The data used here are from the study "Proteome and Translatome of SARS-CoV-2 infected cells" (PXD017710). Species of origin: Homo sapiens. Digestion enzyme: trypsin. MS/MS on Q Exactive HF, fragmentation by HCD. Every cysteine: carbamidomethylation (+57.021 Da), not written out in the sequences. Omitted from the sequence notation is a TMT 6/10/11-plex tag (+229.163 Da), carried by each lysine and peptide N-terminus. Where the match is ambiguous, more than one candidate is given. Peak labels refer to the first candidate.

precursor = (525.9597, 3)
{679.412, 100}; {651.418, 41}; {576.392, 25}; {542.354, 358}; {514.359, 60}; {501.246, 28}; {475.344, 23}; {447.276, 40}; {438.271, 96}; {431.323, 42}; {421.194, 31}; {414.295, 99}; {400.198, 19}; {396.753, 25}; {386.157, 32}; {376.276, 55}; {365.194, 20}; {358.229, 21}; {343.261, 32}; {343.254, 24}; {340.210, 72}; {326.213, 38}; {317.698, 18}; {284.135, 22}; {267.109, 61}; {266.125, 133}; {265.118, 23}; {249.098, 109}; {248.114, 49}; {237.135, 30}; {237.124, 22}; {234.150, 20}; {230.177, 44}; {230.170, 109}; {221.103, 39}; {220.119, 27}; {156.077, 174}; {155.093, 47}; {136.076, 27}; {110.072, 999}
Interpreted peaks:
156.077,y1
284.135,y2
421.194,y3
343.254,b1
414.295,b2
542.354,b3
679.412,b4
340.210,b4 2+
396.753,b5 2+
447.276,b6 2+
266.125,y2-H2O
267.109,y2-NH3
438.271,b6-H2O 2+
514.359,a3
651.418,a4
237.124,int TY-CO
237.135,int VH
265.118,int TY
365.194,int VHQ
400.198,int YVH
501.246,int TYVH
110.072,imm. H
136.076,imm. Y
230.170,whole tag
Suggested sequence: LAQHITYVHQH
Probability: 99%
PTMs: only the fixed ones
Elemental formula: C69[13C]4H111N20[15N]O18
Theoretical neutral mass: 1574.8520 Da
Precursor error: +3.3 ppm
Backbone bonds with an ion: 9 of 10
Taxon: Homo sapiens
Measured neutral mass: 1574.857 Da
Cleavage: one end was not made by the enzyme
Order taken from the database: Y7-V8